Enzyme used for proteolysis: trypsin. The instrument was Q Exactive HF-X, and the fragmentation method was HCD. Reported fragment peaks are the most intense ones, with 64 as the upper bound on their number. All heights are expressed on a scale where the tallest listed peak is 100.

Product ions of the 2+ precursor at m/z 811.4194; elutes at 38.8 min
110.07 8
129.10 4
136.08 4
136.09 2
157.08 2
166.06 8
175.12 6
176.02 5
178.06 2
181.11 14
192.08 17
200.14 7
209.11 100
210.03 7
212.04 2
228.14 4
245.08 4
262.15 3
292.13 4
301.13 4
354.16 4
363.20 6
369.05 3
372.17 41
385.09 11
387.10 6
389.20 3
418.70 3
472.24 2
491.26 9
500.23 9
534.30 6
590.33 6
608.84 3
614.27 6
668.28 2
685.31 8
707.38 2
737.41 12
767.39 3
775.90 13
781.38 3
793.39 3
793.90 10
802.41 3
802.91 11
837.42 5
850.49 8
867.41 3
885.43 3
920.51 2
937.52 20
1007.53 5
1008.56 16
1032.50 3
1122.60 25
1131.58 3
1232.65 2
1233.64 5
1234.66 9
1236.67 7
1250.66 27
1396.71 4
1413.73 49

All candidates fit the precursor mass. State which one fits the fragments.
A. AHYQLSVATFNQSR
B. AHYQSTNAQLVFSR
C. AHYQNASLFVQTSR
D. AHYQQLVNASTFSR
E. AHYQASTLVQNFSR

C
Number of matched b and y ions: 9 for A, 9 for B, 20 for C, 9 for D and 9 for E.

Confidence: 99%
Marked peaks: 209.11 b2; 1413.73 y12; 372.17 b3; 1250.66 y11; 1122.60 y10; 937.52 y8; 1008.56 y9; 181.11 a2; 775.90 y13++; 737.41 y6; 802.91 precursor-NH3++; 491.26 y4; 500.23 b4; 110.07 H immonium; 850.49 y7; 685.31 b6; 200.14 int(VQ-CO); 590.33 y5; 363.20 y3; 175.12 y1; 614.27 b5; 1233.64 y11-NH3; 136.08 Y immonium; 354.16 b3-H2O; 228.14 int(VQ); 301.13 int(HY); 292.13 int(YQ); 1396.71 y12-NH3; 802.41 precursor-H2O++; 262.15 y2; 885.43 b8; 767.39 y13-NH3++; 1032.50 b9; 668.28 b6-NH3; 1232.65 y11-H2O; 472.24 a4